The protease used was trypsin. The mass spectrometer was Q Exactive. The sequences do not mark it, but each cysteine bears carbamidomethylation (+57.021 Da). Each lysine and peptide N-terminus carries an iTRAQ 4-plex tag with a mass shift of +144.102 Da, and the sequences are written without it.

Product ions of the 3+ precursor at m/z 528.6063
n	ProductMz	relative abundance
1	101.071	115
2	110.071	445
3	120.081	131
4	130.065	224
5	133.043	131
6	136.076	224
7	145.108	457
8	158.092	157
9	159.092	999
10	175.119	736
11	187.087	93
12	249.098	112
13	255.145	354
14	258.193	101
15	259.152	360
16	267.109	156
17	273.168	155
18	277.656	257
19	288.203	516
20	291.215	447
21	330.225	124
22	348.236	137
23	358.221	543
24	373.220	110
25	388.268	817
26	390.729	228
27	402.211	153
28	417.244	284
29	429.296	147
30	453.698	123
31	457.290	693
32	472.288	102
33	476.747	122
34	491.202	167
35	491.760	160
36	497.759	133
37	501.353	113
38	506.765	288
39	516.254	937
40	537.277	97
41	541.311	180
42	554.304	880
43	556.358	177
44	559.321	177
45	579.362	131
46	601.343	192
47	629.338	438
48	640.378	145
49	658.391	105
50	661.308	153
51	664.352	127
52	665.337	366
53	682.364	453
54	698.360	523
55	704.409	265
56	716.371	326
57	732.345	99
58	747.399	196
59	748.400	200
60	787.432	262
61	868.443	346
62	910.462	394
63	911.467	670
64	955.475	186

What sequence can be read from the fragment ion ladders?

With a charge of 3+, the precursor at m/z 528.6063 amounts to 1582.797 Da as a neutral molecule.

Reading from the C-terminal end, the y series starts at water plus a proton (19.018):
y1 175.119: +156.101 = R
y2 288.203: +113.084 = L/I
y3 417.244: +129.041 = E
y4 554.304: +137.060 = H
y5 682.364: +128.060 = Q
y6 868.443: +186.079 = W
y7 955.475: +87.032 = S
Subtracting the last y ion from MH+: 628.33 = an open gap

The b ions, taken from the N-terminus, build up from a proton (1.007):
b1 273.168: +272.161 = Q with the terminal +144.10
b2 402.211: +129.043 = E
b3 516.254: +114.043 = N
b4 629.338: +113.084 = L/I
b5 716.371: +87.033 = S

The matched peptide is QENLSWQHELR, calculated mass 1582.797 Da. Note that the steps do not separate L from I.

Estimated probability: 99%
Fragment annotation: imm(W) at 159.092; b3 at 516.254; y4 at 554.304; y1 at 175.119; b5-H2O at 698.360; y2 at 288.203; intact tag at 145.108; y5 at 682.364; imm(H) at 110.071; b4 at 629.338; y5-NH3 at 665.337; y6 at 868.443; b5 at 716.371; y3 at 417.244; y4²⁺ at 277.656; a4 at 601.343; y7 at 955.475; y1-NH3 at 158.092; int(HE) at 267.109; b1 at 273.168; b2 at 402.211; y5-H2O at 664.352; imm(Q) at 101.071; int(HE-H2O) at 249.098; y4-NH3 at 537.277